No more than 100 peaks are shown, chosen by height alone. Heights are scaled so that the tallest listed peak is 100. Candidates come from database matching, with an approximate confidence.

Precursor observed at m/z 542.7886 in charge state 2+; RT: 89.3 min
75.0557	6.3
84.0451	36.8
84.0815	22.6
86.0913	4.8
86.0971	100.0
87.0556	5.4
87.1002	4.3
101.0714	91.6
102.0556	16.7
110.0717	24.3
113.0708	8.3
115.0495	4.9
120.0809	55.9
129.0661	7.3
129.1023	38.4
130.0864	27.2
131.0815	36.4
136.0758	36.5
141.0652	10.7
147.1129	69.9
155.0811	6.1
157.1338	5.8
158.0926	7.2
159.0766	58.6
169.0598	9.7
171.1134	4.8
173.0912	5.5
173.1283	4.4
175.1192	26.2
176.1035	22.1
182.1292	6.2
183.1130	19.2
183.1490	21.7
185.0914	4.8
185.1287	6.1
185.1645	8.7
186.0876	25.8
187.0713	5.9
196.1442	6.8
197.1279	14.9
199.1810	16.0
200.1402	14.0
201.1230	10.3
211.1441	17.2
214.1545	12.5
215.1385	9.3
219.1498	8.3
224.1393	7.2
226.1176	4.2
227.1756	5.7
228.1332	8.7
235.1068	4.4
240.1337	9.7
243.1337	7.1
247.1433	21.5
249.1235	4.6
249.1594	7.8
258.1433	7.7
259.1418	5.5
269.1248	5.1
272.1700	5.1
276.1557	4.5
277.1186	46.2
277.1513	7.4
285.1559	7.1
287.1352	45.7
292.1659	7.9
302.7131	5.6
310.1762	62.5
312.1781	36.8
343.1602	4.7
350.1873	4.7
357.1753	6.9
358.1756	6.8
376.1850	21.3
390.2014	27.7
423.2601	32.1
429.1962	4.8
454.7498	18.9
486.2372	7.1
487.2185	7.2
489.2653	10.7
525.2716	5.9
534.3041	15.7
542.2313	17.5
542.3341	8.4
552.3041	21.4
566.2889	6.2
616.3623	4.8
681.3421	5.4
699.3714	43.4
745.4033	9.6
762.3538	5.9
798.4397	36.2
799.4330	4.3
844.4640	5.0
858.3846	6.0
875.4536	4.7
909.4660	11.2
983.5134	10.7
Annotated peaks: 147.1129 [y1], 310.1762 [y2], 423.2601 [y3], 552.3041 [y4], 699.3714 [y5], 350.1873 [y5(2+)], 798.4397 [y6], 983.5134 [y8], 159.0766 [b2], 287.1352 [b3], 129.1023 [y1-18], 130.0864 [y1-17], 292.1659 [y2-18], 909.4660 [y7-17], 454.7498 [y7-18(2+)], 141.0652 [b2-18], 269.1248 [b3-18], 131.0815 [a2], 259.1418 [a3], 158.0926 [internal GQ-28], 186.0876 [internal GQ], 200.1402 [internal QV-28], 215.1385 [internal EL-28], 219.1498 [internal VF-28], 228.1332 [internal QV], 243.1337 [internal EL], 247.1433 [internal VF], 249.1235 [internal FE-28], 277.1186 [internal FE], 285.1559 [internal GQV], 358.1756 [internal VFE-18], 376.1850 [internal VFE], 390.2014 [internal FEL], 84.0451 [Imm-E-18], 84.0815 [Imm-K-17], 86.0971 [Imm-L/I], 101.0714 [Imm-Q], 102.0556 [Imm-E], 120.0809 [Imm-F], 136.0758 [Imm-Y], 87.1002 [Imm-L/I M+1]
Possible sequences:
- TGQVFELYK: 99%
Mods: none
Calculated mass: 1083.5601 Da
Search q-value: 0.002
Termini: one end was not made by the enzyme

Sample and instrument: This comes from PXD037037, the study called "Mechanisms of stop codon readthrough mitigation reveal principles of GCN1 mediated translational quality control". The study's record names Caenorhabditis elegans and Homo sapiens. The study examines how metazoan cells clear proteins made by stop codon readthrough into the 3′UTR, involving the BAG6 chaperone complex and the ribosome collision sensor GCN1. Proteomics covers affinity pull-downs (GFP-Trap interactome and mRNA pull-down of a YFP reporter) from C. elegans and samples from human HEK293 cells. Proteolysis: trypsin. Acquisition: HCD on Q Exactive HF.